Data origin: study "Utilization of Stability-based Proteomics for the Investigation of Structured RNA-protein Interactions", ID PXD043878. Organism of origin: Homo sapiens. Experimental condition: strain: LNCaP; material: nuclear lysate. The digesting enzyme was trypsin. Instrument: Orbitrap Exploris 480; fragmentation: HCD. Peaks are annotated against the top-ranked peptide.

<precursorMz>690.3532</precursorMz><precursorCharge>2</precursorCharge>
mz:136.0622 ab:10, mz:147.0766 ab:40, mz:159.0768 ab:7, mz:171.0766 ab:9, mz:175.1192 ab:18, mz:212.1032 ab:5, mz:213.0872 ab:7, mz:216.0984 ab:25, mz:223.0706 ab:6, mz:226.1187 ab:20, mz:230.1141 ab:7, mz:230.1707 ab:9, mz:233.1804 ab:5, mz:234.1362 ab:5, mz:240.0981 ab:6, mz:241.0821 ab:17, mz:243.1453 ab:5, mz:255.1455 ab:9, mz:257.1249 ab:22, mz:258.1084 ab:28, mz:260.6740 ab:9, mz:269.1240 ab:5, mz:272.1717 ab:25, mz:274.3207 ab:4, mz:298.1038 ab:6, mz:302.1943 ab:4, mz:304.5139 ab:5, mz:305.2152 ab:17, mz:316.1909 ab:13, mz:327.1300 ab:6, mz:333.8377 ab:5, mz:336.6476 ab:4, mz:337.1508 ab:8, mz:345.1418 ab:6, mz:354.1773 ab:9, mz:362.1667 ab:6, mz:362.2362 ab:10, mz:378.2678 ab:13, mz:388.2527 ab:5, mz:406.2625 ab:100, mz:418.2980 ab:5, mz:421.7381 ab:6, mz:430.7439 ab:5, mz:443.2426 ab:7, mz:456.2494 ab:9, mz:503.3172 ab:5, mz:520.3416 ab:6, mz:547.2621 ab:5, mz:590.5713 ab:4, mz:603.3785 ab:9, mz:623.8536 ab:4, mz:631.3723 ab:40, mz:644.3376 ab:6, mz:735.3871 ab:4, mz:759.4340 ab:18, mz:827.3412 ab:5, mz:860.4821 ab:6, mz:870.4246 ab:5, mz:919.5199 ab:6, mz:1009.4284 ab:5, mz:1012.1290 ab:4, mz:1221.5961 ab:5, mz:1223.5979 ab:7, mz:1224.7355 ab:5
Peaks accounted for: 147.0766 -> y1 +Q; 362.1667 -> y3 +SQ; 406.2625 -> b1 +[+304.2071]-T; 503.3172 -> b2 +P; 631.3723 -> b3 +Q; 759.4340 -> b4 +Q; 860.4821 -> b5 +T; 257.1249 -> y2-H2O; 258.1084 -> y2-NH3; 345.1418 -> y3-NH3; 378.2678 -> a1; 603.3785 -> a3; 354.1773 -> internal-PQQ; 305.2152 -> intact tag
Rank 1: [+304.2071]-TPQQTSASQQ - 99%
Formula: C50[13C]7H95N15[15N]2O22
Theoretical neutral mass: 1378.7013 Da
Error: -6.9 ppm
Backbone bonds with an ion: 7 of 9
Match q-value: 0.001
Protein match: SWI/SNF complex subunit SMARCC2 (SMARCC2, Q8TAQ2)
Position in protein: 548-557
Termini: one end was not made by the enzyme
Residues whose order the peaks leave open: S6-A7, S8-Q9